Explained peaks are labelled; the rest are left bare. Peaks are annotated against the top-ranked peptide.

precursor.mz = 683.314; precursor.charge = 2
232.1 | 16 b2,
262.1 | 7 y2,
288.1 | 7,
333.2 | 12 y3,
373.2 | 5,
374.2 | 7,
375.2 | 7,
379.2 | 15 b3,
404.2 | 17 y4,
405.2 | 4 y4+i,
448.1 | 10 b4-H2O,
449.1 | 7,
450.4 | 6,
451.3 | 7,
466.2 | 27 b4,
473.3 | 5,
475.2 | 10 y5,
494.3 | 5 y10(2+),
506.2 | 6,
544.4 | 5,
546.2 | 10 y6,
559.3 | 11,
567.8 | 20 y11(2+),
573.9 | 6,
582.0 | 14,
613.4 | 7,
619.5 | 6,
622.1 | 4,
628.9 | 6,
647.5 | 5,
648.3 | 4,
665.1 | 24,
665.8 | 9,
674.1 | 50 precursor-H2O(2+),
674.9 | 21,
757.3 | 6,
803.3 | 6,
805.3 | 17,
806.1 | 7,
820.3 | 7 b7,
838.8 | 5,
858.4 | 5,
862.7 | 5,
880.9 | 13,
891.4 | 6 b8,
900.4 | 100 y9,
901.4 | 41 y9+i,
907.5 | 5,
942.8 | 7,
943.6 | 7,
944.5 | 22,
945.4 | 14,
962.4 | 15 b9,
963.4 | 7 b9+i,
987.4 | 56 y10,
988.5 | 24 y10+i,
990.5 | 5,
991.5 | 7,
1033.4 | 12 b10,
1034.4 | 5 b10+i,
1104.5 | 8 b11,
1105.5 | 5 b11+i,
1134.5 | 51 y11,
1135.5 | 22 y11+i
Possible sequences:
#1 AC[+57.0215]FSPEQAAAASR 99%
Mods: carbamidomethylation on C2 | Bonds covered: 8 of 12 | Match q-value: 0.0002 | Source protein: Non-specific serine/threonine protein kinase (CHLRE_02g088750v5, A0A2K3E138) | Location: 4381-4393 | Observed mass: 1364.613 Da | Residues the ladder does not order: A1-C2, P5-Q7, S12-R13

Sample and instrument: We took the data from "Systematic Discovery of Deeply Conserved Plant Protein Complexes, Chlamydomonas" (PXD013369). This sample is of Chlamydomonas reinhardtii origin. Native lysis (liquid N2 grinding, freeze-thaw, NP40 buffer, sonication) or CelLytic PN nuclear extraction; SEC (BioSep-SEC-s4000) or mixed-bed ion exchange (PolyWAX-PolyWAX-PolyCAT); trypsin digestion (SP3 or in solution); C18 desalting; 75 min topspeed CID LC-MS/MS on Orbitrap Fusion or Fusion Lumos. Sample details: run type: fraction series; strain: UTEX 2337 (cell wall-less); material: whole cells; extract: nuclear extract (CelLytic PN kit); method: size exclusion fractionation (BioSep-SEC-s4000), Orbitrap Fusion; fraction: 14. Proteolysis was carried out with trypsin. Fragments were measured at unit resolution, so match them within 0.5 m/z.